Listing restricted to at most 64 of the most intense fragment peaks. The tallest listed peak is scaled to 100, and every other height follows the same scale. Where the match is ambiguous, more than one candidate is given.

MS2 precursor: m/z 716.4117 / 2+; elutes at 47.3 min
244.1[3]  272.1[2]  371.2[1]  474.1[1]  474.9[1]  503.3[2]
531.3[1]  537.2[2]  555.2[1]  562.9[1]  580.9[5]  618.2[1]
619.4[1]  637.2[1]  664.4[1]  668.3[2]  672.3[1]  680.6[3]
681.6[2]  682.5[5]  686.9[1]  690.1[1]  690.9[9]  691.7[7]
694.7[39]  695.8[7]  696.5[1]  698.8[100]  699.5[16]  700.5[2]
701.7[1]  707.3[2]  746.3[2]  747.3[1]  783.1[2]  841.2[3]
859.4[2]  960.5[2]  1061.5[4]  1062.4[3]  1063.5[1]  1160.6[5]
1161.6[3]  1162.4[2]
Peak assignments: y4 (503.3), y6 +QD (746.3), y7 +L (859.4), y9 +TT (1061.5), y10 +V (1160.6), y10++ (580.9), a2 (244.1), y6 isotope (747.3), y9 isotope (1062.4), y10 isotope (1161.6)
Call: (+57.02)-TIVTTLQDSIRK
P(correct): 0.40
Lower-ranked matches: something else (prob. 0.60)

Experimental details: Enzyme used for proteolysis: trypsin. Fragmentation: CID. Fragment masses are of low resolution, good to about 0.5 m/z.